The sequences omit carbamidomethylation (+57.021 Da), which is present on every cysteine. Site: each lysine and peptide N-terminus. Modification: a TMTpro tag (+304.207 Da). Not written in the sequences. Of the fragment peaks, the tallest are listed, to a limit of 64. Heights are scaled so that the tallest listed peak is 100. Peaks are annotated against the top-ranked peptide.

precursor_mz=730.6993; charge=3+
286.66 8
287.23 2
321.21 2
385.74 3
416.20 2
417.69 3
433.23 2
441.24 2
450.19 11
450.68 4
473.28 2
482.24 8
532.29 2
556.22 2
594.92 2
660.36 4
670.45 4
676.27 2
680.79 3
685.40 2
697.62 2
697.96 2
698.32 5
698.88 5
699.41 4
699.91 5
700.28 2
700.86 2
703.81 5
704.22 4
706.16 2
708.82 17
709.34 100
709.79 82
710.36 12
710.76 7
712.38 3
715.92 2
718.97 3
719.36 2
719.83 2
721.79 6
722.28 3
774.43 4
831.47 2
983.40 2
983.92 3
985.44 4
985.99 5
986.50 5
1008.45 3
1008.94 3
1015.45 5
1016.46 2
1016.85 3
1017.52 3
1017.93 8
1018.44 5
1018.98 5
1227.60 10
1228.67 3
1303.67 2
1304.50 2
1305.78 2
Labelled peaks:
286.66 → y4^2
417.69 → y6^2
482.24 → y7^2
708.82 → y12^2
433.23 → b1
532.29 → b2
660.36 → b3
774.43 → b4
831.47 → b5
1015.45 → b7
1227.60 → b9
1008.45 → b15^2
441.24 → y3-H2O
1016.46 → b7+i
1228.67 → b9+i
Sequences that fit:
1) QVQNGPSPDEM(+15.99)DIQRR (confidence 90%)
Molecular formula: C83[13C]7H149N27[15N]2O32S
Monoisotopic mass: 2189.0820 Da
Share of listed intensity explained: 18%
Bonds covered: 10 of 15
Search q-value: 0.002
Source protein: Ena/VASP-like protein (EVL, Q9UI08)
Residues: 124-139
Protein's organism: Homo sapiens
Precursor neutral mass: 2189.076 Da

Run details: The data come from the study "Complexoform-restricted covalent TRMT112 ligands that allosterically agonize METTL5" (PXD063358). Source species: Homo sapiens. Sample conditions: strain: Ramos; material: cells; extract: streptavidin enrichment of probe-labelled proteins (protein-directed ABPP); method: TMT multiplex, MS3, Orbitrap; multiplexed conditions: DMSO or competitors FWG-1A, FWG-1B, FWG-2A, FWG-2B (50 µM, 3 h) followed by alkyne probes FWG-3A, FWG-3B, FWG-4A, FWG-4B (10 µM, 1 h); fraction: 04. The proteins had been digested by trypsin. Which fragmentation method? CID. Fragments were measured at unit resolution, so match them within 0.5 m/z.